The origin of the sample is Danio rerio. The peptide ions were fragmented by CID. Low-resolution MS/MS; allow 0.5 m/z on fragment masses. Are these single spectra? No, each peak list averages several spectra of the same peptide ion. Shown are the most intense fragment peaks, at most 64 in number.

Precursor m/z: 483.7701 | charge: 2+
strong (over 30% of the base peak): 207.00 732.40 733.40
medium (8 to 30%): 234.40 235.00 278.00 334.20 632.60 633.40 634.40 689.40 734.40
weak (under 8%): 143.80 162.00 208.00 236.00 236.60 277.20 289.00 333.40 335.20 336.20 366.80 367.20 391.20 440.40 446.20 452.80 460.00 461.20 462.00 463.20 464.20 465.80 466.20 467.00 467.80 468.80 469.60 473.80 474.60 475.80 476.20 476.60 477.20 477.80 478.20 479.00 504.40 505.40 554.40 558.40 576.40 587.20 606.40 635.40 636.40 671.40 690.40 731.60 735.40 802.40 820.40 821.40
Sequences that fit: {"SFVEILMK": "very high"}
Modified residues: none | Chemical formula: C45H75N9O12S | Monoisotopic mass: 965.5256 Da | Bond coverage: 6 of 7
Peak labels: 207.00 a2+, 235.00 b2+, 278.00 y2+, 334.20 b3+, 391.20 y3+, 463.20 b4+, 576.40 b5+, 633.40 y5+, 634.40 y5+ M+1, 671.40 b6-H2O+, 689.40 b6+, 690.40 b6+ M+1, 732.40 y6+, 733.40 y6+ M+1, 802.40 b7-H2O+, 820.40 b7+, 821.40 b7+ M+1